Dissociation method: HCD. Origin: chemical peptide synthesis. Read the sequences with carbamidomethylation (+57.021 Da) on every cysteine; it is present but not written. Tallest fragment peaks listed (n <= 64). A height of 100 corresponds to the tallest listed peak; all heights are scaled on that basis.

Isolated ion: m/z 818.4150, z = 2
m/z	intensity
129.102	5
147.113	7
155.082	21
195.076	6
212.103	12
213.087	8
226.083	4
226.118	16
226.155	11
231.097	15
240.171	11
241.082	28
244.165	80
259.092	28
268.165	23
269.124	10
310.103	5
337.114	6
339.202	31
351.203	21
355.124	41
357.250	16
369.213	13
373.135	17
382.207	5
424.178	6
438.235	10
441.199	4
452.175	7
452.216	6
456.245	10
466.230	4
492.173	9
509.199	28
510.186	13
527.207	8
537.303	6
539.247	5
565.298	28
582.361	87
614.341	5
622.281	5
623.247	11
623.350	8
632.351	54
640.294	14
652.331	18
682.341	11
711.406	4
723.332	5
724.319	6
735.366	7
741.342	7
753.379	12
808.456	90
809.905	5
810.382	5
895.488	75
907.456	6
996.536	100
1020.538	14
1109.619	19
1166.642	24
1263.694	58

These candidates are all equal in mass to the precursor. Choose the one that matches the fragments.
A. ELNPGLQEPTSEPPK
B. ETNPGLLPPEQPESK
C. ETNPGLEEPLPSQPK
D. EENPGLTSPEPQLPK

Selected: D, EENPGLTSPEPQLPK. The b and y ions that match come to 2 for A, 2 for B, 5 for C and 17 for D.

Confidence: 99%
Peak annotations: y1 = 147.113 | y2 = 244.165 | y3 = 357.250 | y5 = 582.361 | y6 = 711.406 | y7 = 808.456 | y8 = 895.488 | y9 = 996.536 | y10 = 1109.619 | y11 = 1166.642 | y12 = 1263.694 | y12²⁺ = 632.351 | b2 = 259.092 | b3 = 373.135 | b5 = 527.207 | b6 = 640.294 | b7 = 741.342 | y1-H2O = 129.102 | y2-H2O = 226.155 | y12-H2O²⁺ = 623.350 | b2-H2O = 241.082 | b3-H2O = 355.124 | b4-H2O = 452.175 | b5-H2O = 509.199 | b5-NH3 = 510.186 | b6-H2O = 622.281 | b7-H2O = 723.332 | b7-NH3 = 724.319 | a2 = 231.097 | parent-NH3²⁺ = 809.905 | internal-PG = 155.082 | internal-NP = 212.103 | internal-PQ = 226.118 | internal-PGL = 268.165 | internal-NPG = 269.124 | internal-PQL = 339.202 | internal-PGLT = 369.213 | internal-NPGL = 382.207 | internal-PEPQ = 452.216 | internal-PGLTS = 456.245 | internal-PEPQL = 565.298